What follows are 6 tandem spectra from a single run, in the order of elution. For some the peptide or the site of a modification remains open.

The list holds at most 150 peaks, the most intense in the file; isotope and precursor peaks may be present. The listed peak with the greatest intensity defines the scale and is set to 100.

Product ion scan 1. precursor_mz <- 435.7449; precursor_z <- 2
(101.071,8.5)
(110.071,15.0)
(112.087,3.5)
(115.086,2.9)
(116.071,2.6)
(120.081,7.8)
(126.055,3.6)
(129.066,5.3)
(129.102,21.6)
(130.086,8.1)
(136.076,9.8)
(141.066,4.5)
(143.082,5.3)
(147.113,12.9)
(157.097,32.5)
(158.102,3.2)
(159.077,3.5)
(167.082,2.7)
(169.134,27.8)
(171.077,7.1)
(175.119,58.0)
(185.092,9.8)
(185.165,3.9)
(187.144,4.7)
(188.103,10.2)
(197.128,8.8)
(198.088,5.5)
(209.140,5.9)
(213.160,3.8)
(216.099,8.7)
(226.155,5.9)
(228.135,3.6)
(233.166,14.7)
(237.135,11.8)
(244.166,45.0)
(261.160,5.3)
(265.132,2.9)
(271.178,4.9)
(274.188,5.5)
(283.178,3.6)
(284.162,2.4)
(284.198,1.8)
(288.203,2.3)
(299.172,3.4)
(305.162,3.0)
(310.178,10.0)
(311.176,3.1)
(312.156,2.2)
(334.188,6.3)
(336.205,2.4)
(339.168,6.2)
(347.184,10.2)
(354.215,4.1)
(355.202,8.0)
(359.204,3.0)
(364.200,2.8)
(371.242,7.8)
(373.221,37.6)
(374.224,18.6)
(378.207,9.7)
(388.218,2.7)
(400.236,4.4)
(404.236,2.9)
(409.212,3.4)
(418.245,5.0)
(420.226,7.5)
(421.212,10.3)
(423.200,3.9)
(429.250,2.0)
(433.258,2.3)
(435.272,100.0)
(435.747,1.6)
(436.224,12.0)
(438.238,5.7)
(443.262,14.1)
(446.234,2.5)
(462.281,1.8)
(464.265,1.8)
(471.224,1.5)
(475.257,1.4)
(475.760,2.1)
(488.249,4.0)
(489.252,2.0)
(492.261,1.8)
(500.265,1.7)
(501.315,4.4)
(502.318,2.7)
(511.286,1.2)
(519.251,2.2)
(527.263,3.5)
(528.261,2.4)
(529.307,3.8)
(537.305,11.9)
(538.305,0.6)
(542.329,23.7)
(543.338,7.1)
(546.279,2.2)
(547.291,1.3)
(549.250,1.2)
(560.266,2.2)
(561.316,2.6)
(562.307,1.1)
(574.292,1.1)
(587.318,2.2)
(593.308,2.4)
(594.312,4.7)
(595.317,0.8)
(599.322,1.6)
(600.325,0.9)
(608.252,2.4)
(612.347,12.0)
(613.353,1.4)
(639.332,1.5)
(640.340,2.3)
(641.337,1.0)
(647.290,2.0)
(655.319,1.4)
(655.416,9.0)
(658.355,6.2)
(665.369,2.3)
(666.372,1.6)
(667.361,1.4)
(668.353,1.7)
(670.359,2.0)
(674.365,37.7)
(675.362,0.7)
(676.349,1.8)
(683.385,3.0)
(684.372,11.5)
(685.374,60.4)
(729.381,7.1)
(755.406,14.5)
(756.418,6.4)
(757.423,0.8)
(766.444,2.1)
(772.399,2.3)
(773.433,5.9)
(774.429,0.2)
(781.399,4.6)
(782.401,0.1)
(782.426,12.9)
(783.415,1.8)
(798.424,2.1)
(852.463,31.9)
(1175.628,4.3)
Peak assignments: y1 +K at 147.113, y2 +Y at 310.178, y3 +Q at 438.238, y4 +V at 537.305, y5 +H at 674.365, y6 +V at 773.433, b2 +PV at 197.128, b3 +H at 334.188, b4 +V at 433.258, b5 +Q at 561.316, y1-H2O at 129.102, y1-NH3 at 130.086, y3-H2O at 420.226, y3-NH3 at 421.212, a2 at 169.134, precursor++ at 435.747, imm(Q) at 101.071, imm(H) at 110.071, imm(Y) at 136.076, y4 iso1 at 538.305
Possible sequences:
#1 PVHVQYK (99%)
Matched intensity: 20%

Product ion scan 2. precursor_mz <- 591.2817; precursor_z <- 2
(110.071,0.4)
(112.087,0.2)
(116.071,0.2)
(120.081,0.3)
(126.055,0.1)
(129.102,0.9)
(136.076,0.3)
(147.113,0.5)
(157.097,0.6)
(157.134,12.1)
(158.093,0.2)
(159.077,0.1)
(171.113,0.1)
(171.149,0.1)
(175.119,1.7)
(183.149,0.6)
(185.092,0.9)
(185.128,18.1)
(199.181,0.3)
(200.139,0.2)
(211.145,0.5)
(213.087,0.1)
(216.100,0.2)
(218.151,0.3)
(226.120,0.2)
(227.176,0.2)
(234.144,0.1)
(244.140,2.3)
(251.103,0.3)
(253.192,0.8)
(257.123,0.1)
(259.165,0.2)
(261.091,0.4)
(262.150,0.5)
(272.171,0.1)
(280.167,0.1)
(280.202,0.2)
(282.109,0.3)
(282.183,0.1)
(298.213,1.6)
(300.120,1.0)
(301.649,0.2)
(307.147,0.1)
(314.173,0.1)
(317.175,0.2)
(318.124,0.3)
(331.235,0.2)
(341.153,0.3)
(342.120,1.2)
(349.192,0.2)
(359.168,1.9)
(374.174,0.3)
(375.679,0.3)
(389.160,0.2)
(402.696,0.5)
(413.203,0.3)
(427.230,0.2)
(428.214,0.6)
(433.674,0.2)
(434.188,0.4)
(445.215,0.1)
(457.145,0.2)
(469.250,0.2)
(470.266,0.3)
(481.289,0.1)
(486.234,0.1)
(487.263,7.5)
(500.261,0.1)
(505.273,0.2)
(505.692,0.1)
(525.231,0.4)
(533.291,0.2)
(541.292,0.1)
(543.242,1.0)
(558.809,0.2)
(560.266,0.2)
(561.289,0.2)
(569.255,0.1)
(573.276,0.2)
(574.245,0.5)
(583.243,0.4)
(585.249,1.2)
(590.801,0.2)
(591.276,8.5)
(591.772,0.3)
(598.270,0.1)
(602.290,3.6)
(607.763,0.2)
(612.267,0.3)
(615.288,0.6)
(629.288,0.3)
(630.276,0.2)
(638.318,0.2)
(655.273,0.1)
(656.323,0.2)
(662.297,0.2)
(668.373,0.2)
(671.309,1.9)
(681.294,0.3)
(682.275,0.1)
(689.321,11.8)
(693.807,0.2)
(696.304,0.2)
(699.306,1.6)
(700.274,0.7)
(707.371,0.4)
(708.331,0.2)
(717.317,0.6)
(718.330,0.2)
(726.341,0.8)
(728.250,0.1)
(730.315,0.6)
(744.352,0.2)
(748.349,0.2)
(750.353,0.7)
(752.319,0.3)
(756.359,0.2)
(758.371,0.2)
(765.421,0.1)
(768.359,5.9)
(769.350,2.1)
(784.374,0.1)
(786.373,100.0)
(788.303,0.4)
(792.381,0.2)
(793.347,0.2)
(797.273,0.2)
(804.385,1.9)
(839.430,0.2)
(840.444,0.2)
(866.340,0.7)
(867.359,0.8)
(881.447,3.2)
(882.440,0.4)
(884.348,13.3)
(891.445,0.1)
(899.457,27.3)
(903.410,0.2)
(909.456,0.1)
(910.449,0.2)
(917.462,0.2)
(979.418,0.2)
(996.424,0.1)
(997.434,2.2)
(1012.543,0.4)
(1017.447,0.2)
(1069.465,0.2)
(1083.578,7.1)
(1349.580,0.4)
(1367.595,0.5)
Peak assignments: y1 +R at 175.119, y2 +S(ph) at 342.120, y3 +D at 457.145, y5 +DK at 700.274, y7 +PS at 884.348, y8 +L at 997.434, b2 +AI at 185.128, b3 +L at 298.213, b8 at 840.444, y1-NH3 at 158.093, y2-H3PO4 at 244.140, y3-H3PO4 at 359.168, y4-H3PO4 at 487.263, y5-H3PO4 at 602.290, y5-H3PO4++ at 301.649, y6-H3PO4 at 689.321, y7-H3PO4 at 786.373, y7-H2O at 866.340, y7-H2O++ at 433.674, y8-H3PO4 at 899.457, y8-H2O at 979.418, y9-H3PO4 at 1012.543, b3-H2O at 280.202, b9-H3PO4 at 909.456, a2 at 157.134, int. PS-CO at 157.097, int. LP-CO at 183.149, int. PS at 185.092, int. IL-CO at 199.181, int. LP at 211.145, int. IL at 227.176, int. PSD-H2O at 282.109, int. PSD at 300.120, int. LPSD at 413.203, int. PSDK at 428.214, int. PSDKD at 543.242, imm(R-NH3) at 112.087
Possible sequences:
#1 AILPSDKDS(ph)R (99%)
Matched intensity: 78%

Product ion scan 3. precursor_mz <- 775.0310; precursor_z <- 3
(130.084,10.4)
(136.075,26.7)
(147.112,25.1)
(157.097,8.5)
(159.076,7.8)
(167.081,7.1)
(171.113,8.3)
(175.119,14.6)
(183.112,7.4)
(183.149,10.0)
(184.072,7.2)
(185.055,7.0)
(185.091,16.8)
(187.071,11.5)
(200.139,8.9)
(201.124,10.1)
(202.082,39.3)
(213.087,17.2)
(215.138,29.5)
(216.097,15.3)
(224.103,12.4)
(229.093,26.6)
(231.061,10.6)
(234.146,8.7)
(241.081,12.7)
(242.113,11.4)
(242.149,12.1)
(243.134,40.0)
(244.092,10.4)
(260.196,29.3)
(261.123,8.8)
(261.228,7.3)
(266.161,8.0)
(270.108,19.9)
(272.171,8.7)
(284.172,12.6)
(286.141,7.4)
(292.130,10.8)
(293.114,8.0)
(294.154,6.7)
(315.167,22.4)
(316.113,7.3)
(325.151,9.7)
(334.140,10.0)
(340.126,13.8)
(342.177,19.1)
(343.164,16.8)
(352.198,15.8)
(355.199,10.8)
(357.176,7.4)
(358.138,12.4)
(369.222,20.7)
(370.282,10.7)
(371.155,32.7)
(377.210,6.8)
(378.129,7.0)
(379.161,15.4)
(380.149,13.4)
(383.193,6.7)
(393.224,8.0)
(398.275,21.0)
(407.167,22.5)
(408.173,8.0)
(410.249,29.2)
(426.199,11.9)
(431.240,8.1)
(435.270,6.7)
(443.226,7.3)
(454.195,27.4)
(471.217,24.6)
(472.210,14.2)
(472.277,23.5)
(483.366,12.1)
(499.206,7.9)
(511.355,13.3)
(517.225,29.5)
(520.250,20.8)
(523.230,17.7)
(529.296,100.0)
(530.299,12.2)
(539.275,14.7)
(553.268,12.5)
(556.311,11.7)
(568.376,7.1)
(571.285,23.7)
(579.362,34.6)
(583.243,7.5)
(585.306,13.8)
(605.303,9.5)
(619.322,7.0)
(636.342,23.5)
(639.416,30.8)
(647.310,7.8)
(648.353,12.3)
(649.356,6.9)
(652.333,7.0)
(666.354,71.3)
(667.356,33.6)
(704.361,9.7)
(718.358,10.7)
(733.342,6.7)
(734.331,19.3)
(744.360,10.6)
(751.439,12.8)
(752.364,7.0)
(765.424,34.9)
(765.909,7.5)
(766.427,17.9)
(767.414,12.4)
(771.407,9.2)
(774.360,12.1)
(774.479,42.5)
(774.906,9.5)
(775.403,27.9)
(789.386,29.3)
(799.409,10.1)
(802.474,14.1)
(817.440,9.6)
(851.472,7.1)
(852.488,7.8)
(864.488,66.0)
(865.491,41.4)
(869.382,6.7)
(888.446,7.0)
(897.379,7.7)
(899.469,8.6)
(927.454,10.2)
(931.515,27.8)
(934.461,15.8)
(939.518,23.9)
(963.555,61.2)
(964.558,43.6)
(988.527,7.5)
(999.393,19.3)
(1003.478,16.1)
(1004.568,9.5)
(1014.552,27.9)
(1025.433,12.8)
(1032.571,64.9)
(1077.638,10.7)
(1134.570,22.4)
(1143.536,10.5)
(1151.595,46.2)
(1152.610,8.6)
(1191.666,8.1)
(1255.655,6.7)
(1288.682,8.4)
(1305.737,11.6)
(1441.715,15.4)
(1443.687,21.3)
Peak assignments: y1 +R at 175.119, y2 +P at 272.171, y3 +P at 369.222, y5 +PL at 579.362, y7 +TA at 751.439, y8 +T at 852.488, y9 +S at 939.518, y11 +PD at 1151.595, b6 at 734.331, b7 +Y at 897.379, b8 +Q at 1025.433, y3-NH3 at 352.198, y11-NH3 at 1134.570, b4-H3PO4 at 410.249, b6-H3PO4 at 636.342, b7-H3PO4 at 799.409, b8-H3PO4 at 927.454, a7 at 869.382, imm(Y) at 136.075
Possible sequences:
#1 RLAS(ph)PEYQM(ox)PDSTTAPLPPR (90%)
Matched intensity: 14%

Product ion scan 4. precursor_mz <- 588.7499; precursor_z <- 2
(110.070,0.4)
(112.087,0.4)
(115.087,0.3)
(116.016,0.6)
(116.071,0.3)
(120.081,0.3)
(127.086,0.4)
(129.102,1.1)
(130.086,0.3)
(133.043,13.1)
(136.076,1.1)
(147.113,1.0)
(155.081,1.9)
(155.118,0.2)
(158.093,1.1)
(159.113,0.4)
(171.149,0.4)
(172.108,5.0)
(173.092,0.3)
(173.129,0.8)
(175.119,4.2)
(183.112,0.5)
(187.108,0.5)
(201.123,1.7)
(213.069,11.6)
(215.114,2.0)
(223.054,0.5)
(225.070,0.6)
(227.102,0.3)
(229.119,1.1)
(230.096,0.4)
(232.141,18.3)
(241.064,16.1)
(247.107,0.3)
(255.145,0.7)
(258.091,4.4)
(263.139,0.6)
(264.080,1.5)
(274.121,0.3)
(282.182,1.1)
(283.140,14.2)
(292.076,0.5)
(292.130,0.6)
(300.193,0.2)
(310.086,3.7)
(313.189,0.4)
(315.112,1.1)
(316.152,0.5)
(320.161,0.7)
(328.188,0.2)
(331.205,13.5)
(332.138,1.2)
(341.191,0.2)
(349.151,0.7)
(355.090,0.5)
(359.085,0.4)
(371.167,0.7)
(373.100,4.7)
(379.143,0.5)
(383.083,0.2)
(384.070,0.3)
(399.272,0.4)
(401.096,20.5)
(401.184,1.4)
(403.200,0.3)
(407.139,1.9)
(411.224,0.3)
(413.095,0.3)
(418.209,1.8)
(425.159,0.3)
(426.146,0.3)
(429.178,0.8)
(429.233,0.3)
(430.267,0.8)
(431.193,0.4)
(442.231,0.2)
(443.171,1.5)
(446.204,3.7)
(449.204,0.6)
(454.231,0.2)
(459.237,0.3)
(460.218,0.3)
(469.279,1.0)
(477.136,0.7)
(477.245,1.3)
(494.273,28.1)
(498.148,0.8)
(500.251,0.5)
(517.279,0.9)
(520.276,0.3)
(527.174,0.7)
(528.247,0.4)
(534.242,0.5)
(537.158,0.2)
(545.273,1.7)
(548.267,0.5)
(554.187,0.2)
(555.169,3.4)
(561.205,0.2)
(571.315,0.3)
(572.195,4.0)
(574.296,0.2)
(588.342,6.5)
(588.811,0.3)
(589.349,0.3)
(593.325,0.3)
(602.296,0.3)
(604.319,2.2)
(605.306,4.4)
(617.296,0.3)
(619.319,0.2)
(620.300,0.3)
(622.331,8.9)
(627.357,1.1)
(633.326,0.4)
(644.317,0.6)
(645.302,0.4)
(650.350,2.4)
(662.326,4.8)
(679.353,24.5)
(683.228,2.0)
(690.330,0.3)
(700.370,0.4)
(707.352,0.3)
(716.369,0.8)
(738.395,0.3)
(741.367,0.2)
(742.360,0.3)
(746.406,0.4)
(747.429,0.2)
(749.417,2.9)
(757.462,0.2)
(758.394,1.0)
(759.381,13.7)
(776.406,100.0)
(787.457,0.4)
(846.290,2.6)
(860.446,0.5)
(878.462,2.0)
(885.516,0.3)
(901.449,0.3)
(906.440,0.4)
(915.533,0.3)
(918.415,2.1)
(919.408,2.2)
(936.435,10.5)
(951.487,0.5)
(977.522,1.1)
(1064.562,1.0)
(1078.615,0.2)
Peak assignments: y1 +R at 175.119, y2 +G at 232.141, y3 +V at 331.205, y4 +Y at 494.273, y5 +Q at 622.331, y6 +G at 679.353, y7 +P at 776.406, y8 +C(cam) at 936.435, b2 +C(pyrocam)P at 241.064, b3 +C(cam) at 401.096, b4 +P at 498.148, b5 +G at 555.169, b6 +Q at 683.228, b7 +Y at 846.290, y1-NH3 at 158.093, y2-NH3 at 215.114, y4-NH3 at 477.245, y5-NH3 at 605.306, y6-NH3 at 662.326, y7-NH3 at 759.381, y8-NH3 at 919.408, b2-H2O at 223.054, b3-H2O at 383.083, b5-H2O at 537.158, a1 at 116.016, a2 at 213.069, a3 at 373.100, a5 at 527.174, int. PG-CO at 127.086, int. PG at 155.081, int. PC(cam)-CO at 230.096, int. PC(cam) at 258.091, int. YV at 263.139, int. PGQ at 283.140, int. QY at 292.130, int. C(cam)PG at 315.112, int. YVG at 320.161, int. GQY at 349.151, int. C(cam)PGQ at 443.171, int. PGQY at 446.204, int. PGQYV at 545.273, int. PGQYVG at 602.296, imm(R-NH3) at 112.087, imm(C(cam)) at 133.043, imm(Y) at 136.076
Possible sequences:
#1 C(pyrocam)PC(cam)PGQYVGR (75%)

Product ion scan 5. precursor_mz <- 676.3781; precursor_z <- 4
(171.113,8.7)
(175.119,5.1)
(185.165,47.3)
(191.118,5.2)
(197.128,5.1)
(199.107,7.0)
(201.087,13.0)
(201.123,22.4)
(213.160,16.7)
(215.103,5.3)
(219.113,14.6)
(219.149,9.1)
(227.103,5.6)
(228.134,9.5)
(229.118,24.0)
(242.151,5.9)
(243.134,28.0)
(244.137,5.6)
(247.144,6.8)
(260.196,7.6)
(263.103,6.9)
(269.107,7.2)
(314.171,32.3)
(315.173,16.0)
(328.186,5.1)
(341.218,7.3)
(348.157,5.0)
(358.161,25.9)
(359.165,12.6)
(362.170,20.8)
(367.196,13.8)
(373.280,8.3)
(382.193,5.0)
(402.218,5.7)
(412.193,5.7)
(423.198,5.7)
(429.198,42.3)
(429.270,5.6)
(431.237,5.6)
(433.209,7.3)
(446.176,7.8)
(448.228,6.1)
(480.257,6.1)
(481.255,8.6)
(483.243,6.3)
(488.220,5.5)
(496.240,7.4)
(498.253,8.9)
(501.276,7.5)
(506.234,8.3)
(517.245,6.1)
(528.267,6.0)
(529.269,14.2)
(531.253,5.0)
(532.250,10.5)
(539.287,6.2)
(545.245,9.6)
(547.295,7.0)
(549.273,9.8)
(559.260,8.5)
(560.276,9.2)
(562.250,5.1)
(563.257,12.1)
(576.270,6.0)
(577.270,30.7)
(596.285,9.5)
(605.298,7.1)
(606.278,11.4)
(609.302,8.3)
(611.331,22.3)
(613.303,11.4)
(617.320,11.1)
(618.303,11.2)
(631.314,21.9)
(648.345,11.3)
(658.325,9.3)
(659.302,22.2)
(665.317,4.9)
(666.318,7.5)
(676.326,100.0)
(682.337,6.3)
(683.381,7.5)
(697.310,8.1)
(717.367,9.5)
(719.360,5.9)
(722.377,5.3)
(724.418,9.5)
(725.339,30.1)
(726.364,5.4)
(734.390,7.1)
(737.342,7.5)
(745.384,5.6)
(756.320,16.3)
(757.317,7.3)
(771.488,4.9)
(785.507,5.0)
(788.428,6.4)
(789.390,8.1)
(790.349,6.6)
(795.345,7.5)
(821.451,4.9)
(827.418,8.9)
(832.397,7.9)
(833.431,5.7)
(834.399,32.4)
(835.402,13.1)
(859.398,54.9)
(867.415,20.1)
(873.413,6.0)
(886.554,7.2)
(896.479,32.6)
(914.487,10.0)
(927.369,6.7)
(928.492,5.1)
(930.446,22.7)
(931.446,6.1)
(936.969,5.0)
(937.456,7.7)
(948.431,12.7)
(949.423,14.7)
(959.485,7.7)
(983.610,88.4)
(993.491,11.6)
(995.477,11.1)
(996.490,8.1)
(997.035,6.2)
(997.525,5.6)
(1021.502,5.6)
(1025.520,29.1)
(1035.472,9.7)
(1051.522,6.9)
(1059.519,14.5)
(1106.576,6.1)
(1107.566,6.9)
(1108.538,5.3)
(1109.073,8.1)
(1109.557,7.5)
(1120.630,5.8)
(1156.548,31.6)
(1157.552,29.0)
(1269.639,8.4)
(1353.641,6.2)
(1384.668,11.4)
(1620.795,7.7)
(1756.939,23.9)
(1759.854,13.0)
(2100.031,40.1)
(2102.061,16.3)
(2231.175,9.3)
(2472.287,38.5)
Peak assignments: y2 +IK at 260.196, y3 +L at 373.280, y7 at 785.507, y8 +T at 886.554, y9 +P at 983.610, y13++ at 683.381, y15++ +YL at 821.451, y16 +N(deam) at 1756.939, y17++ +V at 928.492, y18++ +H at 997.035, b2 +IV at 213.160, b3 +Q at 341.218, b17++ at 959.485, b19 +AL at 2102.061, y20-H2O at 2231.175, y22-H2O at 2472.287, a2 at 185.165
Possible sequences:
#1 IVQLQQHVN(deam)YLSASHPTALIDLIK (80%)

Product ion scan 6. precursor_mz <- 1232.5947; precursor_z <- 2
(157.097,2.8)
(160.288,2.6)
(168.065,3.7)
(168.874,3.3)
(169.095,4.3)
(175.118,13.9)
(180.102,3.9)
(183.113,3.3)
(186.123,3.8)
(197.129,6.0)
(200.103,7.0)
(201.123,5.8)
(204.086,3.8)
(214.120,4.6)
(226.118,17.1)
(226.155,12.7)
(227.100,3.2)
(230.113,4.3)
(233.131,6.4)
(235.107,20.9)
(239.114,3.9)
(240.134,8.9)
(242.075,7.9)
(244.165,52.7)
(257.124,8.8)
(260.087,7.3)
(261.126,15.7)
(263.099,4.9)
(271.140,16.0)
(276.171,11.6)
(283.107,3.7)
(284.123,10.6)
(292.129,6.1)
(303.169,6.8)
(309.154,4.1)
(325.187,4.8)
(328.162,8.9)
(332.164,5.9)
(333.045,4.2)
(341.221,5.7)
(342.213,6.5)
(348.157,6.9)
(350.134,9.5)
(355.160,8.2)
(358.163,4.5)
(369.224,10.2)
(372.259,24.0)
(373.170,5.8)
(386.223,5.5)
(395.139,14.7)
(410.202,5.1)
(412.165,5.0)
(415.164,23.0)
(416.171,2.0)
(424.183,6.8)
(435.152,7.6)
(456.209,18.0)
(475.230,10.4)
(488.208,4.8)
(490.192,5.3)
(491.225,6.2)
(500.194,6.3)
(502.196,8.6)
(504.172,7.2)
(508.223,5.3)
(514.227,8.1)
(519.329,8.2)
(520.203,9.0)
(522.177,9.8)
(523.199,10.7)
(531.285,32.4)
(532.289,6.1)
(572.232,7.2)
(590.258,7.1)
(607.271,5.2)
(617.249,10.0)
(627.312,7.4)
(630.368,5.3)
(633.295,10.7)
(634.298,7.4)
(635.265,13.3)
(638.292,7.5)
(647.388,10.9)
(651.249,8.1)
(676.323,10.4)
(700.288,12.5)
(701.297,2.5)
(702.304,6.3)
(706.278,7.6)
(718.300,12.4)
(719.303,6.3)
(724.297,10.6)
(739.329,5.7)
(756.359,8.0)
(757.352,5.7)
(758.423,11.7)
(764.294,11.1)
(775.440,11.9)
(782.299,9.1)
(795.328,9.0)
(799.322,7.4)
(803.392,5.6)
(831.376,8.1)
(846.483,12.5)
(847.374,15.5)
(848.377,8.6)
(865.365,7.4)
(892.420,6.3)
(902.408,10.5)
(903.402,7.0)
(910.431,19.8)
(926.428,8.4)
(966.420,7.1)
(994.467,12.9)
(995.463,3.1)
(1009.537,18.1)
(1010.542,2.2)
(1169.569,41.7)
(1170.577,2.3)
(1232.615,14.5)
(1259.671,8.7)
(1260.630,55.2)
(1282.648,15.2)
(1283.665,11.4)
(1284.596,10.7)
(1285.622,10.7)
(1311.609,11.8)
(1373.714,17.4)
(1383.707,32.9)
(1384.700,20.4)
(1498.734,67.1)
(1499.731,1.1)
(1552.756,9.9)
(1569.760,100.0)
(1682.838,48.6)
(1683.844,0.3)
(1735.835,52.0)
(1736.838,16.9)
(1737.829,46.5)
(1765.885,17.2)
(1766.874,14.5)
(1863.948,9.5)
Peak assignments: y2 +PK at 244.165, y3 +K at 372.259, y4 +F at 519.329, y5 +Q at 647.388, y6 +Q at 775.440, y7 +A at 846.483, y8 +Y at 1009.537, y9 +C(cam) at 1169.569, y10 +L at 1282.648, y11 +T at 1383.707, y12 +D at 1498.734, y13 +A at 1569.760, y14 +L at 1682.838, b2 +DF at 263.099, b4 +N(deam)G at 435.152, b5 +S at 522.177, b6 +L at 635.265, b7 +M(ox) at 782.299, b9 +LA at 966.420, y2-H2O at 226.155, y5-NH3 at 630.368, y6-NH3 at 758.423, y13-NH3 at 1552.756, y15-CH4SO at 1765.885, b5-H2O at 504.172, b6-H2O at 617.249, b7-CH4SO at 718.300, b7-H2O at 764.294, a2 at 235.107, a3 at 350.134, a6 at 607.271, int. N(deam)GS-H2O at 242.075, int. N(deam)GS at 260.087, int. AQQ at 328.162, int. M(ox)LA at 332.164, int. SLM(ox) at 348.157, int. N(deam)GSL at 373.170, int. C(cam)YA at 395.139, int. AQQF at 475.230, int. DTLC(cam) at 490.192, int. YAQQ at 491.225, int. LC(cam)YA at 508.223, int. QQFK at 532.289, b7-CH4SO iso1 at 719.303, y8 iso1 at 1010.542, y9 iso1 at 1170.577, y11 iso1 at 1384.700, y12 iso1 at 1499.731, y14 iso1 at 1683.844, y15-CH4SO iso1 at 1766.874
Possible sequences:
#1 DFN(deam)GSLM(ox)LADTLC(cam)YAQQFKPK (90%)
Matched intensity: 46%

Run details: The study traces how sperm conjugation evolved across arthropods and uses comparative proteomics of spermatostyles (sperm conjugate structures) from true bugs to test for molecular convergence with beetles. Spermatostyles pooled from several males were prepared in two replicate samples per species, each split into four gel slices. Digested with trypsin. Source instrument: Orbitrap Fusion Lumos.